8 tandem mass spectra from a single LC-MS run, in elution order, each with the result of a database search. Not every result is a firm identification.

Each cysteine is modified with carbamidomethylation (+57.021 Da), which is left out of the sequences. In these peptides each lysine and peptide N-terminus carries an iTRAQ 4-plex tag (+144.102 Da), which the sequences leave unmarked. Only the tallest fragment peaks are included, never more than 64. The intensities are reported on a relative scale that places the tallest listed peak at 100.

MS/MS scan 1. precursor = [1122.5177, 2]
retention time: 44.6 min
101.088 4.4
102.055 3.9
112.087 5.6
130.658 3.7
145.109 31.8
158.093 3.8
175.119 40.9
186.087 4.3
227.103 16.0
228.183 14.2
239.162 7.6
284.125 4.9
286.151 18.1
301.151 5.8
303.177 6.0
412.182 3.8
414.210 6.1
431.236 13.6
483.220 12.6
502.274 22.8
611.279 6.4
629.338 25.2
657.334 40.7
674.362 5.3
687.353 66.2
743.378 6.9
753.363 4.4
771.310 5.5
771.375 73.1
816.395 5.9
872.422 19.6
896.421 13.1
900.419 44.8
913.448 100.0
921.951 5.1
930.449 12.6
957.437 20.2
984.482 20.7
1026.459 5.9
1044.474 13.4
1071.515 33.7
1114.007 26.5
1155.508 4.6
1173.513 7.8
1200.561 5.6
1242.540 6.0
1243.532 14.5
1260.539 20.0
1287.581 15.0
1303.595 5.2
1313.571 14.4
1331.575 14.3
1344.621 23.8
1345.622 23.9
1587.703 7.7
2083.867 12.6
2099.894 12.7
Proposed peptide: none found

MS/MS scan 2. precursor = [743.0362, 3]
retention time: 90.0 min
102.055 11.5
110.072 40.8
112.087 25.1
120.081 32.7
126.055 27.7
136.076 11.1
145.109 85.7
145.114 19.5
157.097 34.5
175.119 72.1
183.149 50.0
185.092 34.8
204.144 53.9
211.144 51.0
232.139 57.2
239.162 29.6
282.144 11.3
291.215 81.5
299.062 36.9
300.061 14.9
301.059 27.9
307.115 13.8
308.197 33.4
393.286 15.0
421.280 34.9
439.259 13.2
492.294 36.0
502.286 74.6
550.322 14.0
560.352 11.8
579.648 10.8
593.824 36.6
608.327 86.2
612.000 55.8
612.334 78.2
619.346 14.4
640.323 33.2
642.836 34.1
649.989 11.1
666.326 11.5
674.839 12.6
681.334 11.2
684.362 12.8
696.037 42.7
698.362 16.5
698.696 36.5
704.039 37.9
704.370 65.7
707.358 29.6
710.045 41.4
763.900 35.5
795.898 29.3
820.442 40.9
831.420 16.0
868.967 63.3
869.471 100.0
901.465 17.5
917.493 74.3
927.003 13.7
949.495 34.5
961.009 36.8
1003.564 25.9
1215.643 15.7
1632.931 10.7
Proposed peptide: none found

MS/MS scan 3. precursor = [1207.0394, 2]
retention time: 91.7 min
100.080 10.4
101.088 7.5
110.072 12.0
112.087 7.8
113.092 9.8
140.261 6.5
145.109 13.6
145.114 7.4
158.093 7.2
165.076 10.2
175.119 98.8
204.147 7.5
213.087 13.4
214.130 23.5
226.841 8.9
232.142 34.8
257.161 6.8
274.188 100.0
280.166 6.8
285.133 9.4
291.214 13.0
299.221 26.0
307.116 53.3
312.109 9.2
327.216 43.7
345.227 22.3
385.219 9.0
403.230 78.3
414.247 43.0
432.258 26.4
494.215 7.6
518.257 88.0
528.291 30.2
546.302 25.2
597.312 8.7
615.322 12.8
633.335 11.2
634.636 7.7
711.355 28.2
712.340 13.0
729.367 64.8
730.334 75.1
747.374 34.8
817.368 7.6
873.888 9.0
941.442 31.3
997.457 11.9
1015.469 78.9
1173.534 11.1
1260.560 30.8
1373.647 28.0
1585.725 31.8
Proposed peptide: unknown

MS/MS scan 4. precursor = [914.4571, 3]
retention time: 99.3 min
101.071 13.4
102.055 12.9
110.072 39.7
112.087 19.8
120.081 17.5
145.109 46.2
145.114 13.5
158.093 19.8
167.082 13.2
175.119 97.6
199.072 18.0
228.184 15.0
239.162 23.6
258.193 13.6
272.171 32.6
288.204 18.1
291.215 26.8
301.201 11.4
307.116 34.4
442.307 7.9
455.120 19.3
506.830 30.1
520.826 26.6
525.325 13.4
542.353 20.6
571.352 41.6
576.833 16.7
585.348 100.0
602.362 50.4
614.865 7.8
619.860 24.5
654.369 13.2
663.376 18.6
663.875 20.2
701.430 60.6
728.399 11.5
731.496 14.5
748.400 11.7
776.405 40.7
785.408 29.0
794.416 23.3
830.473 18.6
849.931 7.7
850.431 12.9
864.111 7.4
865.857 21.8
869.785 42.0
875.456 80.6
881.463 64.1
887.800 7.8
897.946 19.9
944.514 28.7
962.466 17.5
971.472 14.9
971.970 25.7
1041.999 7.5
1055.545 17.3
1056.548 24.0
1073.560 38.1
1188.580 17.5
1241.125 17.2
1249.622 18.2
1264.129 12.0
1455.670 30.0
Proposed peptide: no reliable match

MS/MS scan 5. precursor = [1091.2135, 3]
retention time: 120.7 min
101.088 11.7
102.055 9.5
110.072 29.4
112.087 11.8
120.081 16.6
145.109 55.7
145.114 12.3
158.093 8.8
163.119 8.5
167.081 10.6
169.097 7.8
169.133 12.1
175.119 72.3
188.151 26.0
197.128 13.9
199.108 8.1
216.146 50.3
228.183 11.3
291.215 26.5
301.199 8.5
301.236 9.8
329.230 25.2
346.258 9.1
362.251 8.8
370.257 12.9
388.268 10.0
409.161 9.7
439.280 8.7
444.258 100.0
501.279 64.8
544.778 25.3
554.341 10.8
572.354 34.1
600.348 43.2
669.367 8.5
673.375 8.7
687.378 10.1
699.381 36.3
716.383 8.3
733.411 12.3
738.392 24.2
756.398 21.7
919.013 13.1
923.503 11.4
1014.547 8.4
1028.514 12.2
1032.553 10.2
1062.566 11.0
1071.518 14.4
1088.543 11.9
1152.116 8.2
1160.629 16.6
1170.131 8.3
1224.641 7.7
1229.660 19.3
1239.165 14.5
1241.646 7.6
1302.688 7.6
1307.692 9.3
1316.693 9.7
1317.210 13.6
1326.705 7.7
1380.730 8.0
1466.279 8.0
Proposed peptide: unidentified

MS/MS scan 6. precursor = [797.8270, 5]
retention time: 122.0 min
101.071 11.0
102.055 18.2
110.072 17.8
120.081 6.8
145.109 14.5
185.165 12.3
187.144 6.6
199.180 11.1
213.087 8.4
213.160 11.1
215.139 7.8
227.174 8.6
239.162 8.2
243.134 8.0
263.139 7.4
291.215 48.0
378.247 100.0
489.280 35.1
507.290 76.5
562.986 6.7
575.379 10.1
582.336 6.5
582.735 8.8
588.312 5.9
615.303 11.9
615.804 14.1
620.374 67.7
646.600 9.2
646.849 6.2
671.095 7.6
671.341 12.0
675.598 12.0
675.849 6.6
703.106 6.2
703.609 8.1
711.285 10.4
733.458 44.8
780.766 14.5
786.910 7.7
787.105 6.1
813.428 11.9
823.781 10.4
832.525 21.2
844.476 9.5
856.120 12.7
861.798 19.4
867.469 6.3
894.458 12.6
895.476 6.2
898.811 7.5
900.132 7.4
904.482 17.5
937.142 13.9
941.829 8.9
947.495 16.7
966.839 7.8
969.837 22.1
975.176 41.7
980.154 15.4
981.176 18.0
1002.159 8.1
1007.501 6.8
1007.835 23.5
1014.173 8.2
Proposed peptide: no confident match

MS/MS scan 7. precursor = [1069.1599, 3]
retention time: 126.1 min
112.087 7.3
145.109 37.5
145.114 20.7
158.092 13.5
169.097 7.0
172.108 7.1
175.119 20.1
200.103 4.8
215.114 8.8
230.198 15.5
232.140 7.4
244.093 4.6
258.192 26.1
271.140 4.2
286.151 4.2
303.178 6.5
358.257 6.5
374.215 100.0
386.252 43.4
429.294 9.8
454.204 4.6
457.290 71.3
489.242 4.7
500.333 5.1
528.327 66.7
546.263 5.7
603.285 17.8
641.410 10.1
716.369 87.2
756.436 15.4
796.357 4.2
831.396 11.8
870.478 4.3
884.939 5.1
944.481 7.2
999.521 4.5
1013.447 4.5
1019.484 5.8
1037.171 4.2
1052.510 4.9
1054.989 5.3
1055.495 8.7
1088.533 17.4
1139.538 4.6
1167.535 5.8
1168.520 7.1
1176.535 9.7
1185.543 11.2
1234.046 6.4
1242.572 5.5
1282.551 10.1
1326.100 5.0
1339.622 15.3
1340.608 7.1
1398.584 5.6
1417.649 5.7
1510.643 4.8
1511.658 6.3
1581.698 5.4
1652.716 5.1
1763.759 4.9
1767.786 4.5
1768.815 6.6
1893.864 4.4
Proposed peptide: unknown

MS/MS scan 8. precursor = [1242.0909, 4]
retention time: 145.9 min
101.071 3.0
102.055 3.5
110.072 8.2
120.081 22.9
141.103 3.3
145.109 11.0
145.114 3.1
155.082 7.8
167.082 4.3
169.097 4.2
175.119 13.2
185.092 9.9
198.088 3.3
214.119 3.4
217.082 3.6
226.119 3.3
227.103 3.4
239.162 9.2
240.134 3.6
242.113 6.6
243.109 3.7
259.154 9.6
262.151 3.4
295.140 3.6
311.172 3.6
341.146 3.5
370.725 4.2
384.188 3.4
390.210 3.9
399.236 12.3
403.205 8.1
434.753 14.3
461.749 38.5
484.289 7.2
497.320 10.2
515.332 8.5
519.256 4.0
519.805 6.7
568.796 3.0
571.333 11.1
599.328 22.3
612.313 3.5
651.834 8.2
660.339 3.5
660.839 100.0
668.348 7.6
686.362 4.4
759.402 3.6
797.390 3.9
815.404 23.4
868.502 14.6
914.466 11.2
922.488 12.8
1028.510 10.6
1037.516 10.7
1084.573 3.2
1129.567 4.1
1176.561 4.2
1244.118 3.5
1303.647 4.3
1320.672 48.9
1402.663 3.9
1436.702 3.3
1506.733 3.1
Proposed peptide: unassigned

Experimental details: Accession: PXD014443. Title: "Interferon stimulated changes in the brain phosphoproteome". This one is from Mus musculus. The proteins underwent trypsin digestion. Acquisition instrument: Q Exactive.